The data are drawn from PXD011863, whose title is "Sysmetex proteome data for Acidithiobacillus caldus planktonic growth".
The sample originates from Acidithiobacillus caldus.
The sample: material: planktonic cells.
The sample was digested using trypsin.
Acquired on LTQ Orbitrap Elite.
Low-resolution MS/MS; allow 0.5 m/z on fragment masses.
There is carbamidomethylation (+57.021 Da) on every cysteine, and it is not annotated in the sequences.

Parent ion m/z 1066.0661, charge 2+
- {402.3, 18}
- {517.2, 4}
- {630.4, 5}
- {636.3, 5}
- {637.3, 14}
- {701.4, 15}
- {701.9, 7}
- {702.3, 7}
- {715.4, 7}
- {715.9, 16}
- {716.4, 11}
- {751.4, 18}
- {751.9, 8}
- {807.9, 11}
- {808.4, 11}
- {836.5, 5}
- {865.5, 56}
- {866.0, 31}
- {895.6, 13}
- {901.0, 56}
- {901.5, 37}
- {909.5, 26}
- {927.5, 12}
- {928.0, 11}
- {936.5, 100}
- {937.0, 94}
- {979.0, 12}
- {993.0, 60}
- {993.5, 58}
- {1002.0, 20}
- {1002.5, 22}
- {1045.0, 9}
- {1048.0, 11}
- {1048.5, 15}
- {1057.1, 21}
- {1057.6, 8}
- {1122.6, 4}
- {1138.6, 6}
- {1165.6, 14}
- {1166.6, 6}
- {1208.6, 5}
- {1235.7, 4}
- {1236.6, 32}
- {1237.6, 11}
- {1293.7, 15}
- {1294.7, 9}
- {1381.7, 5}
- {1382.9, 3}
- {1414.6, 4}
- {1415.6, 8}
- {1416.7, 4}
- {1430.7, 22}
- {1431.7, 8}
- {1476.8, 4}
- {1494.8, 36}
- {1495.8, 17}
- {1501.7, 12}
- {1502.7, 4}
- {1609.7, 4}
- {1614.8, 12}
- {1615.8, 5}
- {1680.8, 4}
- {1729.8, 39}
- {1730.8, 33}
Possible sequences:
* IAEHADLSRTAAGHALDAALK | 99%
Modified residues: none | Chemical formula: C91H151N29O30 | Calculated monoisotopic mass: 2130.1182 Da | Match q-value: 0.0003 | Protein match: DNA-binding protein HU (BAE27_06535, A0A1E7YVE8) | Residues: 10-30 | Species: Acidithiobacillus caldus | Measured neutral mass: 2130.118 Da | Order not fixed by the main ion series: I1-E3, A5-D6, T10-A11
Labelled peaks: 402.3 is y4, 517.2 is y5, 630.4 is y6, 637.3 is b6, 701.4 is y7, 715.9 is b14(2+), 751.4 is b15(2+), 807.9 is b16(2+), 865.5 is b17(2+), 895.6 is y9, 901.0 is b18(2+), 909.5 is y18(2+), 936.5 is b19(2+), 993.0 is b20(2+), 993.5 is b9, 1057.1 is prec-H2O(2+), 1138.6 is y12, 1165.6 is b11, 1166.6 is b11 13C, 1208.6 is a12, 1236.6 is b12, 1237.6 is b12 13C, 1293.7 is b13, 1294.7 is y13, 1381.7 is y14, 1382.9 is y14 13C, 1430.7 is b14, 1431.7 is b14 13C, 1476.8 is y15-H2O, 1494.8 is y15, 1495.8 is y15 13C, 1501.7 is b15, 1502.7 is b15 13C, 1614.8 is b16, 1615.8 is b16 13C, 1680.8 is y17, 1729.8 is b17, 1730.8 is b17 13C